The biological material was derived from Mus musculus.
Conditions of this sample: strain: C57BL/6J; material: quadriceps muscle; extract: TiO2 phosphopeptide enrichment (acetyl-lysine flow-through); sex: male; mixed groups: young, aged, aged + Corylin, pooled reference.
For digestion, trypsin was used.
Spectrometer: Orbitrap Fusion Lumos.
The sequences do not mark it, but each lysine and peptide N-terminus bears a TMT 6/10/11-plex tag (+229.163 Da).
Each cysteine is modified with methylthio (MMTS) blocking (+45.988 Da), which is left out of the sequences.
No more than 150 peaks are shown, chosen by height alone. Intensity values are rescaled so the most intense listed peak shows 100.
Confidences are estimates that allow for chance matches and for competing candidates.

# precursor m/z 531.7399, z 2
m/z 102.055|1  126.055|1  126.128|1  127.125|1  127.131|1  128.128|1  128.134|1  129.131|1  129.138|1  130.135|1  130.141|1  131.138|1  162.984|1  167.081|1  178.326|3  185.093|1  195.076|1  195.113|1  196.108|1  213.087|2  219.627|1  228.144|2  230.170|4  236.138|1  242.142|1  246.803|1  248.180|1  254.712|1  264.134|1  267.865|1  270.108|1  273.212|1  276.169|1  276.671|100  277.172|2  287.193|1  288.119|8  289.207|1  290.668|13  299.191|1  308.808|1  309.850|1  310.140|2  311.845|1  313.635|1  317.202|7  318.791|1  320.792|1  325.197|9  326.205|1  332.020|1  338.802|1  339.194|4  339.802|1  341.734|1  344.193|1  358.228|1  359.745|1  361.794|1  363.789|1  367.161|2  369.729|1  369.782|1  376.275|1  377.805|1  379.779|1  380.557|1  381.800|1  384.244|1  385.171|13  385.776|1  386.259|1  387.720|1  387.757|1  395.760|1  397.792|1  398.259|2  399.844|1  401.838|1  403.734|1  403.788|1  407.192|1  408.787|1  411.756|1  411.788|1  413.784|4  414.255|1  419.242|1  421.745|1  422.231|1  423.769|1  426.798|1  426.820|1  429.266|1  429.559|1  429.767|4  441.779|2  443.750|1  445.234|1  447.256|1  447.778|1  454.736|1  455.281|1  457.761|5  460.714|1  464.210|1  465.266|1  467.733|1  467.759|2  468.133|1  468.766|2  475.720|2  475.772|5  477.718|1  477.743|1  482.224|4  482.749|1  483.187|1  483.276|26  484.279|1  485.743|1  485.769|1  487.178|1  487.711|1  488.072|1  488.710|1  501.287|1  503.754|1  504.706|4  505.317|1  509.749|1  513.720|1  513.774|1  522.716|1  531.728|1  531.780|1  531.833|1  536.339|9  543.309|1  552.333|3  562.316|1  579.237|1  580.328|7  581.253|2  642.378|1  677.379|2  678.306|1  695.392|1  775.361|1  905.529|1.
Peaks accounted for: 126.13 is reporter | 127.13 is reporter | 127.13 is reporter | 128.13 is reporter | 128.13 is reporter | 129.13 is reporter | 129.14 is reporter | 130.14 is reporter | 130.14 is reporter | 131.14 is reporter | 230.17 is cleaved tag | 270.11 is y3-H2O | 288.12 is y3 | 289.21 is a1 | 310.14 is PPD internal | 317.20 is b1 | 367.16 is y4-H2O | 385.17 is y4 | 386.26 is a2 | 407.19 is PPPD internal | 414.26 is b2 | 464.21 is y5-H2O | 482.22 is y5 | 482.75 is precursor-H3PO4++ | 483.28 is b3-H3PO4 | 484.28 is b3-H3PO4 M+1 | 580.33 is b4-H3PO4 | 581.25 is b3 | 677.38 is b5-H3PO4 | 678.31 is b4 | 775.36 is b5
Potential peptides:
* SPS[+79.9663]PPPDG (prob. 0.95)
Share of listed intensity explained: 28%; From protein: Myc box-dependent-interacting protein 1 (Bin1, O08539); Residues: 296-303; Termini: one end was not made by the enzyme; Order not fixed by the main ion series: P6-G8